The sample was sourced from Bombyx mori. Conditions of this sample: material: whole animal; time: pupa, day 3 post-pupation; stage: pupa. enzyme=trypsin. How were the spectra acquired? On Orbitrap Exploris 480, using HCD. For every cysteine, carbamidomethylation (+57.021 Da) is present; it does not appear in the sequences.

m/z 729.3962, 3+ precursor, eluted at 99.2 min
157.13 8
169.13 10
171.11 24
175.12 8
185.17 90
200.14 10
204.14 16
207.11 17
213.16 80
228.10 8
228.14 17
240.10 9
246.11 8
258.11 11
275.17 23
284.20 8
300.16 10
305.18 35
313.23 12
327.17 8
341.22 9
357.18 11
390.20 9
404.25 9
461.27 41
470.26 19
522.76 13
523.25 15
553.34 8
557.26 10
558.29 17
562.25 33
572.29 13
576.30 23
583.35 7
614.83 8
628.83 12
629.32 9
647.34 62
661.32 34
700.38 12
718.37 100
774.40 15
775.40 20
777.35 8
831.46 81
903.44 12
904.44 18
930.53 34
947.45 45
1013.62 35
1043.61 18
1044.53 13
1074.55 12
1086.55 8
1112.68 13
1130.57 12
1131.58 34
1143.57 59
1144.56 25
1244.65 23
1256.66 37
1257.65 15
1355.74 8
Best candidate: AVEQEFKDPVLVLAADGVGTK
Probability correct: 99%
Competing matches: none in contention
Modifications: none | Calculated mass: 2185.1630 Da | Mass error: +1.7 ppm | Share of listed intensity explained: 62% | Cleavages seen: 14 of 20 | Species: Bombyx mori | Residues whose order the peaks leave open: A1-V2, Q4-E5, F6-D8, G19-K21
Ions assigned: b2 171.11; VL-CO internal 185.17; VL internal 213.16; EQ-H2O internal 240.10; EQ internal 258.11; VLA internal 284.20; b3 300.16; y3 305.18; VEQ internal 357.18; y4 404.25; y5 461.27; b9^2 522.76; b9^2 iso1 523.25; b5 557.26; y6-H2O 558.29; b10^2 572.29; y6 576.30; b11^2 628.83; y7-H2O 629.32; y7 647.34; y8 718.37; y9 831.46; y10 930.53; b8 947.45; y11 1043.61; b10 1143.57; b11 1256.66; b12 1355.74